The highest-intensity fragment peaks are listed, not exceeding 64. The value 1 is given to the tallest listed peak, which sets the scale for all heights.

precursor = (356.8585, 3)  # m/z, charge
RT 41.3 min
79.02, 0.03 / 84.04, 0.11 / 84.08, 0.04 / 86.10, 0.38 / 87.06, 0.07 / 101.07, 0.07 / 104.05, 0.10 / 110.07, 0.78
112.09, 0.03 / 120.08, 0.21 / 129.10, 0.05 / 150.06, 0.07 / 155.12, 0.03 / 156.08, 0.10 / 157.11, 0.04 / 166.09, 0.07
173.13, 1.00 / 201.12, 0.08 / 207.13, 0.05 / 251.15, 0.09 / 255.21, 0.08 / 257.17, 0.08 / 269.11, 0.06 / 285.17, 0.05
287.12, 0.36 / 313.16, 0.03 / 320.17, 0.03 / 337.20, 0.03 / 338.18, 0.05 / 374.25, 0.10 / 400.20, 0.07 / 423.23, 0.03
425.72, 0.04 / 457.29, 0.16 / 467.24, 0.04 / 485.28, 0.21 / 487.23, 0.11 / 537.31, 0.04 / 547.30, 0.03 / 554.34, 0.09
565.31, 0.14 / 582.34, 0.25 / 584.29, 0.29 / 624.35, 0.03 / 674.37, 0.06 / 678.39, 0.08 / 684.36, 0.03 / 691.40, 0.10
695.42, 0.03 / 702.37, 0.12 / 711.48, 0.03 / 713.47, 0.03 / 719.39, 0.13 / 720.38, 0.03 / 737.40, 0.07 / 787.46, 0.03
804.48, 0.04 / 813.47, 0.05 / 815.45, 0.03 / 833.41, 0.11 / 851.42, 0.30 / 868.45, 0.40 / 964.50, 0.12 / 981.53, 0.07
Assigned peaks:
* 150.06 = y1 +M
* 287.12 = y2 +H
* 400.20 = y3 +L
* 487.23 = y4 +S
* 584.29 = y5 +P
* 868.45 = y7 +RQ
* 981.53 = y8 +I
* 201.12 = b2 +SI
* 485.28 = b4 +RQ
* 582.34 = b5 +P
* 269.11 = y2-18
* 851.42 = y7-17
* 425.72 = y7-18^2+
* 964.50 = y8-17
* 565.31 = b5-17
* 173.13 = a2
* 457.29 = a4
* 554.34 = a5
* 251.15 = internal-LH
* 257.17 = internal-RQ-28
* 285.17 = internal-RQ
* 320.17 = internal-SLH-18
* 338.18 = internal-SLH
* 84.04 = imm. Q-17
* 86.10 = imm. L/I
* 101.07 = imm. Q
* 104.05 = imm. M
* 110.07 = imm. H
* 112.09 = imm. R-17
Ranked matches:
1. SIRQPSLHM [confident, 99%]
Mods: none | Elemental formula: C45H77N15O13S | Mass error: -0.9 ppm | Matched intensity: 73% | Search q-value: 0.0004 | Source protein: Metastasis-associated protein MTA2 (MTA2, O94776) | Measured neutral mass: 1067.554 Da | Order not shown by the fragments: R3-Q4

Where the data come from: Species in the dataset: Homo sapiens and Human immunodeficiency virus 1. Recorded for this sample: strain: CD4.221-C*12:02; material: B lymphoblastoid cells; treatment: HIV-1 NL4-3 PolV472A infection; genotype: virus Pol V472A mutant; time: 3 days post infection; extract: HLA class I peptides (W6/32 immunoprecipitation); fraction: even fraction pool. The peptides went into the measurement without being digested by a protease. What were the spectra measured on? Q Exactive HF.